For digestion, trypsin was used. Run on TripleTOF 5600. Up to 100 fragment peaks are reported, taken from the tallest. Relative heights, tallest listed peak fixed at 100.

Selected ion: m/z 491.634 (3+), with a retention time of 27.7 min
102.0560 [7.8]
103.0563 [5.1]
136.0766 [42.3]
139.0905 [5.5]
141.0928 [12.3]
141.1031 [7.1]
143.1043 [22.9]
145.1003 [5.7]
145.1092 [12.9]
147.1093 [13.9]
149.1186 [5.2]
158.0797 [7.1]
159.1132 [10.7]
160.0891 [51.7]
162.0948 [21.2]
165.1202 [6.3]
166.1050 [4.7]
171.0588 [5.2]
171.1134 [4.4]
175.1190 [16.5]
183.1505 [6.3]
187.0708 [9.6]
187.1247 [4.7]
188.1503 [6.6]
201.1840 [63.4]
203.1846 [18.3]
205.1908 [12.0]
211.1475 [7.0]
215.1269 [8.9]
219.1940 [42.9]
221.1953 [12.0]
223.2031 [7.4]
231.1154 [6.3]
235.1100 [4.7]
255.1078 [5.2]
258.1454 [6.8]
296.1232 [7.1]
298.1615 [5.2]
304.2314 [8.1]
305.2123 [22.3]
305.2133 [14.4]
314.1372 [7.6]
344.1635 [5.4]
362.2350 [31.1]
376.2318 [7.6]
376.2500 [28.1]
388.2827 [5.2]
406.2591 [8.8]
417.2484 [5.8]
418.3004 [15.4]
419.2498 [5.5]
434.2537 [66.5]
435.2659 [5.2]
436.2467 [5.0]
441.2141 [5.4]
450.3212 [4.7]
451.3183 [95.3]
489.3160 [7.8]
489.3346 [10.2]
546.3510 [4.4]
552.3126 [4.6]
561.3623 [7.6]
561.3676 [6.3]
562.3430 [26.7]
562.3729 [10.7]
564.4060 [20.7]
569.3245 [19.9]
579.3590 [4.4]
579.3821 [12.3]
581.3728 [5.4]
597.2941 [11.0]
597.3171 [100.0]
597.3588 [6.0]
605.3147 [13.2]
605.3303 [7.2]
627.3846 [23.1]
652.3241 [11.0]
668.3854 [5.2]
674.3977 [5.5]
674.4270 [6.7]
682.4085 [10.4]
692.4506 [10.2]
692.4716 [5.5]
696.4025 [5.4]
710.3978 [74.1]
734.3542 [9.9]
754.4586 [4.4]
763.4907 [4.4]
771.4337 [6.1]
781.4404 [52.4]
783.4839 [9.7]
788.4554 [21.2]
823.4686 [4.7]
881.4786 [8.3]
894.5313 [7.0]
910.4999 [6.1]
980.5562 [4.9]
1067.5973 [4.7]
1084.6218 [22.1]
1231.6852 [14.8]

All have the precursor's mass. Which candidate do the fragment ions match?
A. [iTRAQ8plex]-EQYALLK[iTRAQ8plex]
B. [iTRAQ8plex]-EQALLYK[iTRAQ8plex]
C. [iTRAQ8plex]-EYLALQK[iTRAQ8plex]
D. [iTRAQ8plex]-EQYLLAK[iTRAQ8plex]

Option C.

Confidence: secure
Fragment ions: 597.3171 = b2, 451.3183 = y1, 710.3978 = b3, 434.2537 = b1, 781.4404 = b4, 136.0766 = imm. Y, 562.3430 = y2-NH3, 305.2123 = cleaved tag, 569.3245 = a2, 579.3821 = y2, 682.4085 = a3, 692.4506 = y3, 406.2591 = a1, 102.0560 = imm. E, 561.3623 = y2-H2O, 894.5313 = b5, 763.4907 = y4